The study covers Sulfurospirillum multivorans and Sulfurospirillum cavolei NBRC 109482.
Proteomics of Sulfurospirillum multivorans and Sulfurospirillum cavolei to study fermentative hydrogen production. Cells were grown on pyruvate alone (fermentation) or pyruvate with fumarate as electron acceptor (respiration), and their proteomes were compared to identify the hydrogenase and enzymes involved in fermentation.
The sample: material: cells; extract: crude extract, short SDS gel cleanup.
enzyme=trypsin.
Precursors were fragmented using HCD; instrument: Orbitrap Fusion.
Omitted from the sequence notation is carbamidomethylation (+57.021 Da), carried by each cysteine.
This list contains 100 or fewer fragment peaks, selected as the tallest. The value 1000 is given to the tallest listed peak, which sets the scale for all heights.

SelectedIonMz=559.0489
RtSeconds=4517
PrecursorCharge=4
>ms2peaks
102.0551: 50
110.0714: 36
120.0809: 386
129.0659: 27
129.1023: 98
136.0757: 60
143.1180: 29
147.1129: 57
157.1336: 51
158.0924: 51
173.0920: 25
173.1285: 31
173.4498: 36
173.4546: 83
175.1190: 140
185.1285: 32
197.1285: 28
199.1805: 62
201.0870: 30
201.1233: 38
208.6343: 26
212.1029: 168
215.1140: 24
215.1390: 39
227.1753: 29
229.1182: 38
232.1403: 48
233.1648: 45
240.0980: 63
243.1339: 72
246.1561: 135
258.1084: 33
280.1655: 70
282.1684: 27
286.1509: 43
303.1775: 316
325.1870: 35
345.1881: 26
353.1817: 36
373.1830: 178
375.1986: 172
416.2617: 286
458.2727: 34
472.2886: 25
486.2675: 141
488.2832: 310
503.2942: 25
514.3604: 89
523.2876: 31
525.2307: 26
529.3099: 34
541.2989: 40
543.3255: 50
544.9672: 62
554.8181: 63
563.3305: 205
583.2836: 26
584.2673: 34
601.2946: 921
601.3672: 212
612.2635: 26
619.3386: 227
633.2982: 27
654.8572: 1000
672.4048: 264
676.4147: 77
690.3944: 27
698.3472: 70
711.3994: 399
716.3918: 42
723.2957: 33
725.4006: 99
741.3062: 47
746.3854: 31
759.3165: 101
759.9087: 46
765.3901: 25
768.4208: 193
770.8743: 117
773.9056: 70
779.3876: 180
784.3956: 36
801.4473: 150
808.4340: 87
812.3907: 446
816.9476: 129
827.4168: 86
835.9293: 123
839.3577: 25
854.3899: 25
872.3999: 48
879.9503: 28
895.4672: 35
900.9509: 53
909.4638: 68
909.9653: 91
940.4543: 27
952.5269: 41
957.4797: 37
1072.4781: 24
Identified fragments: y1 +R = 175.1190, y2 +G = 232.1403, y3 +A = 303.1775, y4 +I = 416.2617, y4++ = 208.6343, y5 +F = 563.3305, y5++ = 282.1684, y6 +L = 676.4147, y8 +FE = 952.5269, y9++ +R = 554.8181, y10++ +E = 619.3386, y11++ +A = 654.8572, y12++ +I = 711.3994, y13++ +N = 768.4208, y14++ +P = 816.9476, y14+++ = 544.9672, b3 +RSE = 373.1830, b4 +I = 486.2675, b5 +D = 601.2946, b6 +P = 698.3472, b7 +N = 812.3907, b13++ = 779.3876, b14++ +L = 835.9293, b15++ +F = 909.4638, y1-NH3 = 158.0924, y2-NH3 = 215.1140, y3-NH3 = 286.1509, y13-NH3++ = 759.9087, y14-NH3++ = 808.4340, b5-H2O = 583.2836, b5-NH3 = 584.2673, b13-NH3++ = 770.8743, b14-NH3++ = 827.4168, b15-NH3++ = 900.9509, a3 = 345.1881, a4 = 458.2727, a7 = 784.3956, AG internal = 129.0659, IA-CO internal = 157.1336, AE-CO internal = 173.0920, IA internal = 185.1285, AE internal = 201.0870, ID-CO internal = 201.1233, PN internal = 212.1029, EI-CO internal = 215.1390, ID internal = 229.1182, EI internal = 243.1339, PNI internal = 325.1870, imm(E) = 102.0551, imm(F) = 120.0809, b15++ iso1 = 909.9653
Possible identities:
#1 RSEIDPNIAERFELFIAGR, probability 99%
PTMs: none
Theoretical neutral mass: 2232.1651 Da
Precursor mass error: +0.6 ppm
Backbone bonds with an ion: 15 of 18
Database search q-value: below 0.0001
Precursor neutral mass: 2232.166 Da